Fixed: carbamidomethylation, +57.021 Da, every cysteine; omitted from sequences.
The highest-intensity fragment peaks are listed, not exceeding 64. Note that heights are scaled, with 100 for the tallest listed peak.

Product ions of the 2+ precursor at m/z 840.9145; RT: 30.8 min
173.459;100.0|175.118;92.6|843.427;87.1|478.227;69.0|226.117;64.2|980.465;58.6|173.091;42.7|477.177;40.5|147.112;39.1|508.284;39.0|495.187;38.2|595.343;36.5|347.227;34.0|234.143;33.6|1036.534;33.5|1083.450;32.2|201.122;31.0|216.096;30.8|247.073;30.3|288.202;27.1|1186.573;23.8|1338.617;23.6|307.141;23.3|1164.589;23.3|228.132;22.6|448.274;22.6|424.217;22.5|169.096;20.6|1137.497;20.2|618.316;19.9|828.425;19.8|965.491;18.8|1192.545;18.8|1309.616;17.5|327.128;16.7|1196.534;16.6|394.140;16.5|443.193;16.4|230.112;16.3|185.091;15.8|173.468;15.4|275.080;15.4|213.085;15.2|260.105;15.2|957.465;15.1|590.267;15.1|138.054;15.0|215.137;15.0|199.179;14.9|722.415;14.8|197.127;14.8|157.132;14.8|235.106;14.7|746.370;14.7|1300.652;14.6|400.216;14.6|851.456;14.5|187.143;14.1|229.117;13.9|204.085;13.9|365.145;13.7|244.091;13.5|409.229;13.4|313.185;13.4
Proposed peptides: {"TATNEQANETIGYIR": "99%"}
PTMs: none
Theoretical neutral mass: 1679.8115 Da
Explained intensity: 18%
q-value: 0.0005
Neutral mass: 1679.814 Da
Specificity: one end was not made by the enzyme
Order not fixed by the main ion series: T1-A2, T3-E5, T10-I11, G12-Y13
Annotation:
175.12 y1
288.20 y2
508.28 y4
722.42 y6
851.46 y7
965.49 y8
1036.53 y9
1164.59 y10
173.09 b2

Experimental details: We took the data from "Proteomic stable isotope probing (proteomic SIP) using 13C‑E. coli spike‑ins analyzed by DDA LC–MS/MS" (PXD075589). Sample conditions: organism: mouse gut microbiome with Escherichia coli spike-in; material: feces peptides spiked with E. coli peptides; treatment: 13C-labeled E. coli peptide spike-in; dose: 50 atom% 13C. enzyme=trypsin. The mass spectrometer used was Orbitrap Fusion, with HCD as the fragmentation method.